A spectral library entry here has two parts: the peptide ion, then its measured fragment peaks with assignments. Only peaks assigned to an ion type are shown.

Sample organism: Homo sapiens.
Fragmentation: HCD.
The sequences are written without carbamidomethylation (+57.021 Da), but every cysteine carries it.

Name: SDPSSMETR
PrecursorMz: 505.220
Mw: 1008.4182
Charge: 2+
msms:
- [710.324, 100, "y6"]
- [807.377, 92, "y7"]
- [623.291, 72, "y5"]
- [404.192, 67, "y7^2+"]
- [276.170, 28, "y2"]
- [175.121, 25, "y1"]
- [185.095, 23, "int PS"]
- [175.074, 22, "a2"]
- [203.069, 22, "b2"]
- [157.099, 18, "int PS-28"]
- [536.257, 16, "y4"]
- [405.211, 10, "y3"]
- [789.367, 8, "y7-18"]
- [692.314, 7, "y6-18"]
- [532.214, 7, "int PSSME"]
- [167.084, 3, "int PS-18"]
- [272.127, 3, "a3"]
Chance of being right: 0.99

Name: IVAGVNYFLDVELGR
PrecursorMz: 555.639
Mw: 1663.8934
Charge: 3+
msms:
- [120.081, 100, "Imm-F"]
- [688.362, 60, "y6"]
- [801.446, 41, "y7"]
- [573.335, 35, "y5"]
- [136.076, 35, "Imm-Y"]
- [185.165, 30, "a2"]
- [474.267, 29, "y4"]
- [345.224, 24, "y3"]
- [948.516, 15, "y8"]
- [717.394, 10, "b7"]
- [175.119, 10, "y1"]
- [213.160, 9, "b2"]
- [232.140, 9, "y2"]
- [229.118, 7, "int LD"]
- [250.119, 6, "int NY-28"]
- [328.198, 6, "y3-17"]
- [228.134, 6, "int VAG"]
- [425.181, 6, "int NYF"]
- [344.145, 6, "int DVE"]
- [456.256, 5, "y4-18"]
- [158.092, 5, "y1-17"]
- [278.113, 5, "int NY"]
- [342.178, 5, "int AGVN"]
- [341.218, 5, "b4"]
- [1111.587, 4, "y9"]
- [700.372, 4, "b7-17"]
- [327.203, 4, "int VAGV"]
- [412.291, 4, "a5"]
- [440.286, 4, "b5"]
- [271.140, 3, "int GVN"]
Chance of being right: 0.99

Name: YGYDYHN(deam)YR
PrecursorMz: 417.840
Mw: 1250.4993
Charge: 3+
msms:
- [136.076, 100, "Imm-Y"]
- [338.183, 33, "y2"]
- [193.098, 24, "a2"]
- [110.072, 15, "Imm-H"]
- [295.638, 13, "y4^2+"]
- [868.360, 12, "y6"]
- [590.269, 12, "y4"]
- [175.120, 11, "y1"]
- [453.210, 10, "y3"]
- [753.333, 9, "y5"]
- [221.093, 8, "b2"]
- [377.170, 7, "y5^2+"]
- [434.684, 7, "y6^2+"]
- [336.119, 7, "int GYD"]
- [544.726, 6, "y8^2+"]
- [251.103, 5, "int YD-28"]
- [279.098, 4, "int YD"]
- [253.094, 3, "int HN(deam)"]
- [416.157, 3, "int DYH"]
- [301.130, 3, "int YH"]
- [531.185, 3, "int DYHN(deam)"]
- [516.216, 2, "y7^2+"]
- [112.088, 2, "Imm-R-17"]
Chance of being right: 0.99

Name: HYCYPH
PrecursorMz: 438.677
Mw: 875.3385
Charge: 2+
msms:
- [110.071, 100, "Imm-H"]
- [156.076, 42, "y1"]
- [253.129, 37, "y2"]
- [235.118, 25, "y2-18"]
- [136.076, 21, "Imm-Y"]
- [301.129, 18, "b2"]
- [273.134, 15, "a2"]
- [352.139, 15, "b5-18^2+"]
- [461.159, 9, "b3"]
- [624.222, 8, "b4"]
- [739.284, 7, "y5"]
- [324.099, 6, "int YC"]
- [443.149, 5, "b3-18"]
- [576.222, 4, "y4"]
- [596.228, 4, "a4"]
- [138.066, 4, "y1-18"]
- [416.191, 4, "y3"]
- [370.149, 1, "y5^2+"]
- [487.163, 1, "int YCY"]
- [296.103, 1, "int YC-28"]
Chance of being right: 0.98

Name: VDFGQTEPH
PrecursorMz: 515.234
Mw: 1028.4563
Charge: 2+
msms:
- [253.129, 100, "y2"]
- [120.081, 67, "Imm-F"]
- [668.300, 49, "y6"]
- [235.121, 33, "y2-18"]
- [215.102, 31, "b2"]
- [156.076, 27, "y1"]
- [815.365, 26, "y7"]
- [930.394, 24, "y8"]
- [187.107, 23, "a2"]
- [483.219, 19, "y4"]
- [594.249, 12, "y5-17"]
- [611.275, 7, "y5"]
- [364.161, 7, "y3-18"]
- [333.155, 7, "int FGQ"]
- [205.097, 7, "int FG"]
- [263.101, 6, "int DF"]
- [382.171, 5, "y3"]
Chance of being right: 0.99